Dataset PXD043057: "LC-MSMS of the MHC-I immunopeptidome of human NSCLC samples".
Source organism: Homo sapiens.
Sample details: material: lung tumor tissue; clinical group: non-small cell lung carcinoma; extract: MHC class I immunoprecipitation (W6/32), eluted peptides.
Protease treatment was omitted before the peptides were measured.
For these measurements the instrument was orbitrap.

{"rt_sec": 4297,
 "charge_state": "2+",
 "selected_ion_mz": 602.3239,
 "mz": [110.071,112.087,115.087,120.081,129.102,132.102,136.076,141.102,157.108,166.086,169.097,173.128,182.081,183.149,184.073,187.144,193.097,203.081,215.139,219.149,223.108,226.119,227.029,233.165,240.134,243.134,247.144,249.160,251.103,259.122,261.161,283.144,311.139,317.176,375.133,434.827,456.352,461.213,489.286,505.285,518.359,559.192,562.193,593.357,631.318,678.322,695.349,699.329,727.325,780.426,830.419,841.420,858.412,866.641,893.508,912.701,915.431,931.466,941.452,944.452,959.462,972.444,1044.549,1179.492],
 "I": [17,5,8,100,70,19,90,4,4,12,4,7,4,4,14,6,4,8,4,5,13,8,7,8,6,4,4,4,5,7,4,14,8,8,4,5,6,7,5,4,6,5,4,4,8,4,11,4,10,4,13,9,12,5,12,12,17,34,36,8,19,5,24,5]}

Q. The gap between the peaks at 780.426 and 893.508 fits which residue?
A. Observed 113.082, residue mass 113.084, matched to leucine or isoleucine (L/I).

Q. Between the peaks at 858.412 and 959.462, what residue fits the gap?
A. The observed gap, 101.050, agrees with the residue mass of threonine (T), 101.048.

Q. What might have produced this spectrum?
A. FYIRDYTLL
Estimated confidence: confident

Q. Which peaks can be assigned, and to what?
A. 132.102 -> y_1+ +L, 780.426 -> y_6+, 893.508 -> y_7+ +I, 311.139 -> b_2+ +FY, 695.349 -> b_5+ +IRD, 858.412 -> b_6+ +Y, 959.462 -> b_7+ +T, 678.322 -> b_5-NH3+, 941.452 -> b_7-H2O+, 283.144 -> a_2+, 830.419 -> a_6+, 931.466 -> a_7+, 187.144 -> internal-TL-CO, 215.139 -> internal-TL, 112.087 -> imm R-NH3, 120.081 -> imm F, 136.076 -> imm Y